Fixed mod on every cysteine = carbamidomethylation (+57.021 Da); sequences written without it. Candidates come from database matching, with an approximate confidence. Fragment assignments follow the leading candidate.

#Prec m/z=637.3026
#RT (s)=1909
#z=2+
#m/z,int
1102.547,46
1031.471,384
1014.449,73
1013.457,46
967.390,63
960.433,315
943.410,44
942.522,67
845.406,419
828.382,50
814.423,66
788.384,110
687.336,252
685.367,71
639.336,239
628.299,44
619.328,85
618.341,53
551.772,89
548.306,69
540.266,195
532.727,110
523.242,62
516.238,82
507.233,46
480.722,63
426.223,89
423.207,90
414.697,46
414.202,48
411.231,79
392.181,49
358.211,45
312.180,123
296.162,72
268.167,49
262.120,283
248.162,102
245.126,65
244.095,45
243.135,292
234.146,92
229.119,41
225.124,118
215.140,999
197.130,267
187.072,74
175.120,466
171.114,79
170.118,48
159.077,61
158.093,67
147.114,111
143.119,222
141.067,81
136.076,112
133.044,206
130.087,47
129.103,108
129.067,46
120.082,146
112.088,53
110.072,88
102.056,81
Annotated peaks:
102.056,a1
110.072,immonium H
112.088,immonium R-NH3
120.082,immonium F
141.067,internal-GT-H2O
158.093,y1-NH3
159.077,internal-GT
175.120,y1
187.072,internal-AD
215.140,a2
225.124,b2-H2O
243.135,b2
244.095,internal-ADG
262.120,internal-FN
296.162,b3-H2O
312.180,y2
414.202,y7-H2O(2+)
414.697,y7-NH3(2+)
423.207,y7(2+)
426.223,y3
480.722,y8(2+)
507.233,y9-H2O(2+)
516.238,y9(2+)
523.242,y4-NH3
540.266,y4
628.299,prec-H2O(2+)
687.336,y5
788.384,y6
828.382,y7-NH3
845.406,y7
943.410,y8-NH3
960.433,y8
1013.457,y9-H2O
1014.449,y9-NH3
1031.471,y9
Interpretation: ELADGTFNNHR
P(correct): 99%
Modifications: none
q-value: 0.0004
From protein: Hxt5p (HXT5, A0A1D8PSH1)
Protein positions: 172-182
Organism: Candida albicans
Measured neutral mass: 1272.591 Da
Residues the ladder does not order: E1-L2

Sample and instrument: Sample from Candida albicans. The sample: material: isolated mitochondria; extract: FASP trypsin digest. Digestion: trypsin. Spectra were recorded on LTQ Orbitrap Elite using HCD fragmentation.